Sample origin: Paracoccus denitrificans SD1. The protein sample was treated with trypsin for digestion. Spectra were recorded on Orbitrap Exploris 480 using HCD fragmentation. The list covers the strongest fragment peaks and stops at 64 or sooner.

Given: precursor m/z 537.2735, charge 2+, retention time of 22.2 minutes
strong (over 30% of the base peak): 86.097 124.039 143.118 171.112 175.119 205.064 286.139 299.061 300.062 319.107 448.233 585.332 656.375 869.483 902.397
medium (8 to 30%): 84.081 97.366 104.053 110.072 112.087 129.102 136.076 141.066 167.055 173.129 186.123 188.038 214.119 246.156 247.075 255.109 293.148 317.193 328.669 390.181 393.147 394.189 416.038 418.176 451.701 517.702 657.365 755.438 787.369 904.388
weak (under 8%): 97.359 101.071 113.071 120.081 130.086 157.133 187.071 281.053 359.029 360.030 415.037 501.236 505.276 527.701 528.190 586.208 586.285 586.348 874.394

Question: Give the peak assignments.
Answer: L/I immonium at 86.097, M immonium at 104.053, R-NH3 immonium at 112.087, b(2)-CH4SO at 141.066, y(1) at 175.119, b(2) at 205.064, y(2) at 246.156, b(3)-CH4SO at 255.109, b(3) at 319.107, a(4) at 390.181, b(4) at 418.176, parent-CH4SO^2+ at 505.276, y(5) at 585.332, y(6) at 656.375, y(7) at 755.438, y(8) at 869.483

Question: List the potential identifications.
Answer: GM(ox)NVAPIEAR
How sure: 99%
Probable second peptide in the scan: AVDMAHMAAR/2 at m/z 536.75, with b(2) at 171.112, b(3) at 286.139, y(3) at 317.193, y(4) at 448.233, y(7) at 787.369, y(8) at 902.397